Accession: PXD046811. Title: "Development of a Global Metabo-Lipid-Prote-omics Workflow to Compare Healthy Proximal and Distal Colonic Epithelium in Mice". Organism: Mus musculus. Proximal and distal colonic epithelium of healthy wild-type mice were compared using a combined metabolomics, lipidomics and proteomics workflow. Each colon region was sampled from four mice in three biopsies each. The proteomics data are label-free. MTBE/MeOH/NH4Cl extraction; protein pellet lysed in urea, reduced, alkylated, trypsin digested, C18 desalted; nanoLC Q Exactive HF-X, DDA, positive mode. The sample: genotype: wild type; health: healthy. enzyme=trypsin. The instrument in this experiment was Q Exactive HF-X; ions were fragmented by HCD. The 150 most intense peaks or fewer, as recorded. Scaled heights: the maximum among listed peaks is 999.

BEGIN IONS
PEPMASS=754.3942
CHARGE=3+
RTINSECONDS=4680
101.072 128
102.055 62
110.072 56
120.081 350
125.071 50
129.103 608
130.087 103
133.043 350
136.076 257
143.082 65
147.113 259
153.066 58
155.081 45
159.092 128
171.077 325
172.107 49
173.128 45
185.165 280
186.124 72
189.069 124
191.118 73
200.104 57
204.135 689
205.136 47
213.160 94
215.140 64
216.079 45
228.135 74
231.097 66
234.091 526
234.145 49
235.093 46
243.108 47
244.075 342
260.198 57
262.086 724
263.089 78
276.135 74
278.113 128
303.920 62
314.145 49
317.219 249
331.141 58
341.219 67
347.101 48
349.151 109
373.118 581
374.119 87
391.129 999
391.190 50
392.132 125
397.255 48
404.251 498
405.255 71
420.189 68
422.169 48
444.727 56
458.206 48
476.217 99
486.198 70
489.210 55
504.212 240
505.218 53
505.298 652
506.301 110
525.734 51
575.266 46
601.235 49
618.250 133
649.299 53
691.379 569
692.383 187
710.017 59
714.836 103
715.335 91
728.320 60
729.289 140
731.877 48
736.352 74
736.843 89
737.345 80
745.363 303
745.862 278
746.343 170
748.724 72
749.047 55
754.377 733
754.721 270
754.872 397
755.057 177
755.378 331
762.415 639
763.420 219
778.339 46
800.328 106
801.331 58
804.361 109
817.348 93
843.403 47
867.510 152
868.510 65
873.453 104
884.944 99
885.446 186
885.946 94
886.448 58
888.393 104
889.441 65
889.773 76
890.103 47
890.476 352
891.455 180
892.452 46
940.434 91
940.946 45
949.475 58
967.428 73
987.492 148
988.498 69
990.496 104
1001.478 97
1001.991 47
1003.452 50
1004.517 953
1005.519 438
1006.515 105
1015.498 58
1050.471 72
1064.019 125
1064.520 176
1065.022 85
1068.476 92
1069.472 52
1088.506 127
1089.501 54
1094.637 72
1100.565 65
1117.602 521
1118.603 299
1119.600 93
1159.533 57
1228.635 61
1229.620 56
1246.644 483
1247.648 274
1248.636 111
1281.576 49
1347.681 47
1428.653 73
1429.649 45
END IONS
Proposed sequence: GRVNFDDYTVNLGGLKDHIK - 0.90
Modifications: none
Calculated monoisotopic mass: 2260.1600 Da
Precursor mass error: +0.3 ppm
Share of listed intensity explained: 12%
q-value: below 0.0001
Protein match: Glutamine--fructose-6-phosphate aminotransferase [isomerizing] 1 (Gfpt1, P47856)
Taxon: Mus musculus
Neutral mass: 2260.161 Da
Matched peaks: 110.07 is immonium H | 120.08 is immonium F | 129.10 is y(1)-18 | 130.09 is y(1)-17 | 136.08 is immonium Y | 147.11 is y(1) | 260.20 is y(2) | 397.26 is y(3) | 525.73 is b(9)-18^2 | 575.27 is b(10)-18^2 | 746.34 is b(14)-17^2 | 748.72 is precursor-17^3 | 804.36 is b(7) | 867.51 is y(8) | 868.51 is y(8) isotope | 967.43 is b(8) | 1001.48 is b(18)^2 | 1050.47 is b(9)-18 | 1068.48 is b(9) | 1069.47 is b(9) isotope | 1094.64 is y(10) | 1281.58 is b(11)
Apparently also in the isolation window: C(cam)TELNQAWTSLGK [z=2] - 204.14 is y(2) | 262.09 is b(2) | 317.22 is y(3) | 391.13 is b(3) | 404.25 is y(4) | 504.21 is b(4) | 505.30 is y(5) | 691.38 is y(6) | 762.42 is y(7) | 817.35 is b(7) | 890.48 is y(8) | 1004.52 is y(9) | 1117.60 is y(10) | 1246.64 is y(11)